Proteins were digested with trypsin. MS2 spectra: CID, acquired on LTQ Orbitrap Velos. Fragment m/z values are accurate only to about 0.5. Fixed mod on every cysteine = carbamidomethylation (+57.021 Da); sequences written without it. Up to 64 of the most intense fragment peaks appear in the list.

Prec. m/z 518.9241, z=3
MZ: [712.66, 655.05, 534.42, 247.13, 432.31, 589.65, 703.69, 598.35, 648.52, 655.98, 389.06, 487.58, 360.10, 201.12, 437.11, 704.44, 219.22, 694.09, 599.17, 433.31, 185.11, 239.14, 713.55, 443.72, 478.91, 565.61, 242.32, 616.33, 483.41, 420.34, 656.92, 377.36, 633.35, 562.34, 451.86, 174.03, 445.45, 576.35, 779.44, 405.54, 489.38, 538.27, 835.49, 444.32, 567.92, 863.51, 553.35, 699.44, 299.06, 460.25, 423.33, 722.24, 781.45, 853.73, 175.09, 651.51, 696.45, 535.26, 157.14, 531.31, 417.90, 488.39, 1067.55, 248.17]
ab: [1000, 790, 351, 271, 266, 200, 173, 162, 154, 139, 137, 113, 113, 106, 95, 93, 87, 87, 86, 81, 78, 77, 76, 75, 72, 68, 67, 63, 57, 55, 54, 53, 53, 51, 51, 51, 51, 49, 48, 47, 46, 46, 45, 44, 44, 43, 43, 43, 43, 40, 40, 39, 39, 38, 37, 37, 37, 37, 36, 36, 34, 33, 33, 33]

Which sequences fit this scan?
#1 MDLQYQKESGSLR, confident

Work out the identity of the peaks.
y1-H2O = 157.14 | a2 = 219.22 | b2 = 247.13 | b3 = 360.10 | y7(2+) = 389.06 | y4 = 432.31 | y4+i = 433.31 | y11(3+) = 437.11 | y9(2+) = 534.42 | b9(2+) = 562.34 | y10-H2O(2+) or y10-NH3(2+) = 589.65 | y10(2+) = 598.35 | b5-H2O = 633.35 | y6 = 648.52 | b5 = 651.51 | y11(2+) = 655.05 | y12-H2O(2+) = 703.69 | y12(2+) = 712.66 | b6 = 779.44 | y9 = 1067.55